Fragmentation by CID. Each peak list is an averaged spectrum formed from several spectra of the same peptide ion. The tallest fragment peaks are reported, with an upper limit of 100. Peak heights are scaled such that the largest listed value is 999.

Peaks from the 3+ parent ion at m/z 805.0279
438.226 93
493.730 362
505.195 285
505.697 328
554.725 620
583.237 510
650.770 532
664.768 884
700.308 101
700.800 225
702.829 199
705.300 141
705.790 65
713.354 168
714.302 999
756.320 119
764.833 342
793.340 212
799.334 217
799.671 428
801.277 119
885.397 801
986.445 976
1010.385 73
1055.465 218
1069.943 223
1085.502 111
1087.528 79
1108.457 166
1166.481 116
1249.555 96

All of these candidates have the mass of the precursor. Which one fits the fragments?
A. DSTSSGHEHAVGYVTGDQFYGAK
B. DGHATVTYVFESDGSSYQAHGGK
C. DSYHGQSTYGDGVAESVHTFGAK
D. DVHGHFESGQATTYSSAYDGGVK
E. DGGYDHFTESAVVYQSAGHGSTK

A
The number of matched b and y ions is 18 for A, 0 for B, 1 for C, 1 for D and 0 for E.

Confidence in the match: 99%
Fragment matches: 438.226 is y4, 493.730 is y9²⁺, 505.195 is b10²⁺, 505.697 is b10²⁺ M+1, 554.725 is b11²⁺, 583.237 is b12²⁺, 664.768 is b13²⁺, 702.829 is y13²⁺, 705.300 is b14-H2O²⁺, 705.790 is b14-H2O²⁺ M+1, 713.354 is y6, 714.302 is b14²⁺, 764.833 is b15²⁺, 793.340 is b16²⁺, 799.334 is precursor-NH3³⁺, 799.671 is precursor-NH3³⁺ M+1, 801.277 is b8, 885.397 is y8, 986.445 is y9, 1055.465 is y20²⁺, 1069.943 is b20²⁺, 1085.502 is y10, 1108.457 is b11